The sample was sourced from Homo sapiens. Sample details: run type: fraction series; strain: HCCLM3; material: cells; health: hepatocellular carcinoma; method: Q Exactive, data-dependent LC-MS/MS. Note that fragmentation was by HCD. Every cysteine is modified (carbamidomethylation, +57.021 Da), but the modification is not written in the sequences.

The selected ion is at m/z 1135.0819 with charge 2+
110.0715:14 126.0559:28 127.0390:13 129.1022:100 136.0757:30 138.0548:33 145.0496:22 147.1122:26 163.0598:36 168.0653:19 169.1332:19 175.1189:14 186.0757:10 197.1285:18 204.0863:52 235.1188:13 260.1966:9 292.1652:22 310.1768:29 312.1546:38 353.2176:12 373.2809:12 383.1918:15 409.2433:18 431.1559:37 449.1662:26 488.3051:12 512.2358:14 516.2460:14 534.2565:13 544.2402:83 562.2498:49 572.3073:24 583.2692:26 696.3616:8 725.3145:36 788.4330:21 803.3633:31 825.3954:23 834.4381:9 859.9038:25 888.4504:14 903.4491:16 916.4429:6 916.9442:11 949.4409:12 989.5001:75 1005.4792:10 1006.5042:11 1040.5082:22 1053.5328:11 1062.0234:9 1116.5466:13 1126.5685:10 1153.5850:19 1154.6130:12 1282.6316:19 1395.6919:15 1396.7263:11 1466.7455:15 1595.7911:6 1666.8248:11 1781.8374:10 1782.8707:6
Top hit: YKPVDAEALELHDYHDIIK
Confidence: 0.99
Could also be: none
Mods: none
Molecular formula: C104H157N25O32
Error: +2.9 ppm
Matched intensity: 44%
Protein match: Bromodomain-containing protein 3 (BRD3, Q15059)
Taxon: Homo sapiens
Ion assignments: Imm-H = 110.0715, y1-H2O = 129.1022, Imm-Y = 136.0757, y1 = 147.1122, y2 = 260.1966, b2 = 292.1652, internal PVD = 312.1546, y3 = 373.2809, internal PVDA = 383.1918, y4 = 488.3051, internal PVDAEA = 583.2692, y6 = 788.4330, y14-NH3^2 = 825.3954, y7 = 903.4491, y17^2 = 989.5001, b17^2 = 1005.4792, y8 = 1040.5082, y18^2 = 1053.5328, b18^2 = 1062.0234, b10 = 1116.5466, precursor-NH3^2 = 1126.5685, y9 = 1153.5850, y10 = 1282.6316, y11 = 1395.6919, y12 = 1466.7455, y13 = 1595.7911, y14 = 1666.8248, b15 = 1781.8374